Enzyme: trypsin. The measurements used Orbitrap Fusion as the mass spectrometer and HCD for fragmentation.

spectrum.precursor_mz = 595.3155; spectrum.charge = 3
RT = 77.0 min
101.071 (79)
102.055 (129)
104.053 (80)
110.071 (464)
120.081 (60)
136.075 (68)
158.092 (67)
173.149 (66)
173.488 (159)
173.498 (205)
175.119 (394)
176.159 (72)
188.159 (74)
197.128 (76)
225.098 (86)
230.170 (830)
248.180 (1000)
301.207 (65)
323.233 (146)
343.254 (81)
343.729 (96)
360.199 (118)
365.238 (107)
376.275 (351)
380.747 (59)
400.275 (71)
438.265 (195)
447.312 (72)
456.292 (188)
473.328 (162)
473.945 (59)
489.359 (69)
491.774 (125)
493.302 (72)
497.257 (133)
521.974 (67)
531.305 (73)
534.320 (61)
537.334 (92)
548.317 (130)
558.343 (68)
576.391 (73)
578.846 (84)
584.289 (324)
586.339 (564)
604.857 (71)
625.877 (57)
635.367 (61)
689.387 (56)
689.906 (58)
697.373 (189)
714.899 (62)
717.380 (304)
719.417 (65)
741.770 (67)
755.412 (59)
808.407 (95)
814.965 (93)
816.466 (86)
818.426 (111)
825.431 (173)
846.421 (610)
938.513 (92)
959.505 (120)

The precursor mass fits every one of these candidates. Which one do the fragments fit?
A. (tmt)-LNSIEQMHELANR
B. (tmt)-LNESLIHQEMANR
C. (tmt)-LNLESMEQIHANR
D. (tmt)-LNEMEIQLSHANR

D, (tmt)-LNEMEIQLSHANR. Count of matched b and y ions: 3 for A, 4 for B, 4 for C and 12 for D.

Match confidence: almost certain, 99%
Assigned peaks:
* 230.17 = whole tag
* 846.42 = b5
* 586.34 = b3
* 110.07 = H immonium
* 175.12 = y1
* 584.29 = y5
* 717.38 = b4
* 697.37 = y6
* 825.43 = y7
* 497.26 = y4
* 102.06 = E immonium
* 959.51 = b6
* 360.20 = y3
* 818.43 = a5
* 808.41 = y7-NH3
* 938.51 = y8
* 343.25 = b1
* 104.05 = M immonium
* 101.07 = Q immonium
* 558.34 = a3
* 158.09 = y1-NH3
* 689.39 = a4